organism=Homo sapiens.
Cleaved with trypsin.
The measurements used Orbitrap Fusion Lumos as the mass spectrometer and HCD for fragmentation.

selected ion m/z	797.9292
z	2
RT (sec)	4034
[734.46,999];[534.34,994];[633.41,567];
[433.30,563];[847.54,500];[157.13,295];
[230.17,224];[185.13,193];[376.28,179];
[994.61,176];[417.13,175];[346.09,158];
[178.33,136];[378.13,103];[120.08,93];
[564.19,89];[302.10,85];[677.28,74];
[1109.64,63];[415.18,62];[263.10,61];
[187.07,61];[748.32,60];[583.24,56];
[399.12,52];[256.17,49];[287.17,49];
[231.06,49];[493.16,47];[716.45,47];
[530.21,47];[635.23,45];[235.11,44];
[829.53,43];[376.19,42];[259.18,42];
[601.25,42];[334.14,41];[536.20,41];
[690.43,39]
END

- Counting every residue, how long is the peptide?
  Length: 13 residues.

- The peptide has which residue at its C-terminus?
  Lysine, i.e. K.

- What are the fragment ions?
  y5 = 734.46, y3 = 534.34, y4 = 633.41, y2 = 433.30, y6 = 847.54, a2 = 157.13, whole tag = 230.17, b2 = 185.13, y1 = 376.28, y7 = 994.61, int ADDD = 417.13, int DDD = 346.09, int DDF = 378.13, immonium F = 120.08, int ADD = 302.10, y8 = 1109.64, int LADD = 415.18, int DF = 263.10, int AD = 187.07, b7 = 748.32, b6-H2O = 583.24, b3 = 256.17, int DD = 231.06, int DDDF = 493.16, y5-H2O = 716.45, int DF-CO = 235.11, y6-H2O = 829.53, int DFL = 376.19, b6 = 601.25

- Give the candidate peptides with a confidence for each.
  ALADDDFLTVTGK(tmt) - 99%

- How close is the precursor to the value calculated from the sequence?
  The expected m/z is 797.9299, making the error -0.9 ppm.